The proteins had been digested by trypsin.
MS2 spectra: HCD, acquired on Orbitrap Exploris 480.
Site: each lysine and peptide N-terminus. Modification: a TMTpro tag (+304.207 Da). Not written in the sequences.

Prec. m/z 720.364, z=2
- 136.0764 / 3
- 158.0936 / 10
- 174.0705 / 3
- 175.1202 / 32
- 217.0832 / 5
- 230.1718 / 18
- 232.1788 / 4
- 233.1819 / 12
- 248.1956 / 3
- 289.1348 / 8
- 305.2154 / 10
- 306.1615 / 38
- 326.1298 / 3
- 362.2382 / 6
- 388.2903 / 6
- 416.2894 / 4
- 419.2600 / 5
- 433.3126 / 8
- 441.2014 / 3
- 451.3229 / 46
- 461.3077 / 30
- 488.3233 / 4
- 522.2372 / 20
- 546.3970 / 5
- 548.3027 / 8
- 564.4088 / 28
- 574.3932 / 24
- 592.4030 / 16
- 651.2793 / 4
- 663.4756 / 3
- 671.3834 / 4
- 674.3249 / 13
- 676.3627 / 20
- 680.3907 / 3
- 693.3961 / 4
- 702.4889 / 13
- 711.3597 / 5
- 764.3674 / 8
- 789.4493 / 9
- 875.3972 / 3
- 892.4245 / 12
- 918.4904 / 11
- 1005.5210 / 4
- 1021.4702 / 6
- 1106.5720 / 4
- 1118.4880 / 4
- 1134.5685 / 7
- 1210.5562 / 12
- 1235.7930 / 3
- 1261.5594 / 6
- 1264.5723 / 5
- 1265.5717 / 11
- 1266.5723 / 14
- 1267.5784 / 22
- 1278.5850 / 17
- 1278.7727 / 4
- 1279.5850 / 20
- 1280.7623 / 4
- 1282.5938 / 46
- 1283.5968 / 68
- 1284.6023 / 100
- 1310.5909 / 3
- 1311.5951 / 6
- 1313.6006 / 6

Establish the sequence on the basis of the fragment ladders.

For precursor m/z 720.364 and charge 2+: neutral mass 1438.713 Da.

y series | from C-terminus | start H2O + H+ (19.018):
y1 175.1202: +156.1024 = R
y2 306.1615: +131.0413 = M
y4 522.2372: +216.0757 = perhaps C + L/I, or D + T, or E + S (order unknown)
y5 651.2793: +129.0421 = E
y6 764.3674: +113.0881 = L/I
y7 892.4245: +128.0571 = Q
y8 1021.4702: +129.0457 = E
From the end of the y ladder to the whole peptide (MH+): 418.25 = N with the terminal +304.21

Beginning at a proton (1.007), read the b ions from the N-terminus:
b1 419.2600: +418.2527 = N with the terminal +304.21
b2 548.3027: +129.0427 = E
b3 676.3627: +128.0600 = Q
b4 789.4493: +113.0866 = L/I
b5 918.4904: +129.0411 = E
b6 1005.5210: +87.0306 = S
b7 1134.5685: +129.0475 = E
Between the last b ion and the whole peptide (MH+ - H2O): 287.14 = perhaps M + R, or T + W (order unknown)

Match: NEQLESEMR, calculated mass 1438.705 Da. Telling L from I takes more than these masses.

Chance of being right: 0.99
Peak annotations: 306.1615 y2 | 175.1202 y1 | 522.2372 y4 | 676.3627 b3 | 892.4245 y7 | 918.4904 b5 | 158.0936 y1-NH3 | 305.2154 whole tag | 789.4493 b4 | 289.1348 y2-NH3 | 548.3027 b2 | 764.3674 y6 | 1134.5685 b7 | 1021.4702 y8 | 419.2600 b1 | 711.3597 precursor-H2O²⁺ | 651.2793 y5 | 1005.5210 b6 | 1106.5720 a7 | 875.3972 y7-NH3